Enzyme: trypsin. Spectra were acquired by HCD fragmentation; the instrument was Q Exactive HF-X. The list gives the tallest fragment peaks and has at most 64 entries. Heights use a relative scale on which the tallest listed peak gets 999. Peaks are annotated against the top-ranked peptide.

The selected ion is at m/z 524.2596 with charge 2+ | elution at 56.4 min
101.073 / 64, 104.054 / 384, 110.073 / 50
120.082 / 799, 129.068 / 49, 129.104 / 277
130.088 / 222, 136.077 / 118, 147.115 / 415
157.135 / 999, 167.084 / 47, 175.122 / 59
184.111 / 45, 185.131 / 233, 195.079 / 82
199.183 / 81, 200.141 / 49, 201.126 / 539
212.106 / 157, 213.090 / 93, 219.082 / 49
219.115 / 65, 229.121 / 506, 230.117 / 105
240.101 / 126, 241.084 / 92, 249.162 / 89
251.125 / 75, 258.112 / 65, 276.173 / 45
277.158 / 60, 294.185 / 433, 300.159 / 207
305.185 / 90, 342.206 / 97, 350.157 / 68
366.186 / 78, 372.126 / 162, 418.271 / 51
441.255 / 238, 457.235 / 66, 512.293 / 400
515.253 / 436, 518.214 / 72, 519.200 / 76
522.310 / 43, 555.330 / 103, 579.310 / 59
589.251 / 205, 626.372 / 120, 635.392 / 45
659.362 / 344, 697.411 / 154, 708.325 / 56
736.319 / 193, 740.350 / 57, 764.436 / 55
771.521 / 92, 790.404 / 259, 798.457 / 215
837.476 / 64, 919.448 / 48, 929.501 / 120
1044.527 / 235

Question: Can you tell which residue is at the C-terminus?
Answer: Lysine [K].

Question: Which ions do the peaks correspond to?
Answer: 147.115 -> y1 +K; 294.185 -> y2 +F; 441.255 -> y3 +F; 512.293 -> y4 +A; 659.362 -> y5 +F; 790.404 -> y6 +M; 919.448 -> y7 +E; 258.112 -> b2 +QE; 129.104 -> y1-H2O; 130.088 -> y1-NH3; 276.173 -> y2-H2O; 277.158 -> y2-NH3; 240.101 -> b2-H2O; 241.084 -> b2-NH3; 372.126 -> b3-NH3; 518.214 -> b4-H2O; 519.200 -> b4-NH3; 589.251 -> b5-H2O; 736.319 -> b6-H2O; 101.073 -> a1; 230.117 -> a2; 515.253 -> p-H2O(2+); 219.115 -> internal FA; 350.157 -> internal MFA; 366.186 -> internal FAF; 104.054 -> immonium M; 120.082 -> immonium F

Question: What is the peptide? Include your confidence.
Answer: QEMFAFFK
Assignment confidence: 0.99
Other possibilities: -
Likely co-fragmented peptide: AIDLLDMTAAHLSAK (3+, m/z 523.96): 185.131 -> b2; 300.159 -> b3; 305.185 -> y3; 418.271 -> y4; 555.330 -> y5; 626.372 -> y6; 697.411 -> y7; 798.457 -> y8; 929.501 -> y9; 1044.527 -> y10